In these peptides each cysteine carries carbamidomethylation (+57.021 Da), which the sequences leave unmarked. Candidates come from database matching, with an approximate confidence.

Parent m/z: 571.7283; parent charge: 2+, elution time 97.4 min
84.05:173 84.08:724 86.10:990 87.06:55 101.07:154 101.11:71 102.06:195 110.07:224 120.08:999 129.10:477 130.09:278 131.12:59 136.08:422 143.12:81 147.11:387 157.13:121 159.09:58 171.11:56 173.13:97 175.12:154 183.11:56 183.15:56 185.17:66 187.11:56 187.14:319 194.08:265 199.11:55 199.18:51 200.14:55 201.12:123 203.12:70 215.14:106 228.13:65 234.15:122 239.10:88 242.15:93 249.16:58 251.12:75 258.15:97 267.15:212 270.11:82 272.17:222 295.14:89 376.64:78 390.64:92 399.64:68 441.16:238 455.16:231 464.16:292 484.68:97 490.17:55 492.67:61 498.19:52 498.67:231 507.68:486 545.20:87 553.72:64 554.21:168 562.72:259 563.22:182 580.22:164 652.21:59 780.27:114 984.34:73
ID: FFGFDQESK + a calcium ion in place of two protons (+37.947 Da) (site open) (prob. 0.75); else something unlisted (prob. 0.25)
Ion assignments: {"147.11": "y1", "234.15": "y2", "498.19": "y8++", "295.14": "b2", "652.21": "b5", "780.27": "b6", "129.10": "y1-H2O", "130.09": "y1-NH3", "267.15": "a2", "562.72": "precursor-H2O++", "563.22": "precursor-NH3++", "84.05": "imm. E-H2O", "84.08": "imm. K-NH3", "101.07": "imm. Q", "101.11": "imm. K", "102.06": "imm. E", "120.08": "imm. F"}

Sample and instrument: Species listed for the study: Caenorhabditis elegans and Homo sapiens. Cleaved with trypsin. The instrument in this experiment was Q Exactive HF; ions were fragmented by HCD.